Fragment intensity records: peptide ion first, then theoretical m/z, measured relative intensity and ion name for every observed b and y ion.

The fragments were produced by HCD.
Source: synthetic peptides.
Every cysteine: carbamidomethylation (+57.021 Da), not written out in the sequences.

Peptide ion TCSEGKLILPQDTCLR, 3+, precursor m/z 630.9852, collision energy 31
- 1228.672[4] (y10)
- 1115.588[7] (y9)
- 1002.529[21] (b9)
- 895.450[2] (y15^2)
- 889.420[100] (y7)
- 815.435[5] (y14^2)
- 792.367[19] (y6)
- 776.361[21] (b7)
- 707.398[3] (y12^2)
- 678.887[1] (y11^2)
- 664.308[25] (y5)
- 663.277[5] (b6)
- 614.324[1] (b11^2)
- 549.281[15] (y4)
- 501.755[5] (y8^2)
- 478.160[2] (b4)
- 448.234[3] (y3)
- 445.213[61] (y7^2)
- 388.684[3] (b7^2)
- 349.118[2] (b3)
- 288.203[1] (y2)
- 262.086[17] (b2)
- 175.119[8] (y1)

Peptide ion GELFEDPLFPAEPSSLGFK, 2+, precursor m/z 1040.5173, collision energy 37
- 1504.768[3] (y14)
- 1389.741[12] (y13)
- 1292.688[3] (y12)
- 1179.604[18] (y11)
- 1048.499[2] (b9)
- 1032.536[77] (y10)
- 935.483[9] (y9)
- 901.430[2] (b8)
- 864.446[13] (y8)
- 788.346[2] (b7)
- 735.404[100] (y7)
- 638.351[7] (y6)
- 551.319[17] (y5)
- 468.245[2] (y9^2)
- 464.287[13] (y4)
- 447.224[5] (b4)
- 351.203[22] (y3)
- 300.155[40] (b3)
- 294.181[7] (y2)
- 187.071[39] (b2)
- 147.113[7] (y1)

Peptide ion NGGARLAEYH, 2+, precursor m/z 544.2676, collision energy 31
- 973.485[3] (y9)
- 932.458[63] (b9)
- 916.464[7] (y8)
- 788.405[2] (y6)
- 769.395[67] (b8)
- 640.353[6] (b7)
- 632.304[3] (y5)
- 569.315[2] (b6)
- 519.220[3] (y4)
- 487.246[6] (y9^2)
- 458.735[6] (y8^2)
- 456.231[3] (b5)
- 448.183[4] (y3)
- 385.201[2] (b8^2)
- 319.140[38] (y2)
- 229.093[2] (b3)
- 172.072[3] (b2)
- 156.077[100] (y1)

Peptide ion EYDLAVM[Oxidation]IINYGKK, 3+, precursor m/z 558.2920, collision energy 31
- 1152.645[5] (y10)
- 1081.607[8] (y9)
- 982.539[32] (y8)
- 838.365[1] (b7)
- 835.504[44] (y7)
- 772.413[5] (y13^2)
- 722.420[42] (y6)
- 690.881[45] (y12^2)
- 633.368[35] (y11^2)
- 609.336[32] (y5)
- 576.826[100] (y10^2)
- 541.307[65] (y9^2)
- 495.293[10] (y4)
- 491.773[51] (y8^2)
- 418.255[2] (y7^2)
- 408.140[2] (b3)
- 361.713[2] (y6^2)
- 332.229[7] (y3)
- 293.113[3] (b2)
- 275.208[3] (y2)
- 147.113[11] (y1)